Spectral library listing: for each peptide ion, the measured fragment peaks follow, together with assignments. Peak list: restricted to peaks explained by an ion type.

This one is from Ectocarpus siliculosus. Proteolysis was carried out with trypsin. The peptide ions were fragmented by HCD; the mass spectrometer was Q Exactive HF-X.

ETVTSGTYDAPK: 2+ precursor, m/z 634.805
102.055 12 a_1
129.103 32 y_1-H2O
136.076 41 imm Y
147.113 24 y_1
161.093 15 int. TS-CO
171.077 15 int. TS-H2O
173.129 33 int. TV-CO
189.087 17 int. TS
201.124 38 int. TV
203.103 34 a_2
213.088 95 b_2-H2O
226.155 15 y_2-H2O
231.098 47 b_2
244.166 77 y_2
312.156 44 b_3-H2O
315.204 39 y_3
413.205 30 b_4-H2O
430.231 15 y_4
593.292 16 y_5
751.363 61 y_7
838.396 88 y_8
939.444 100 y_9
1038.514 26 y_10
Probability correct: 99%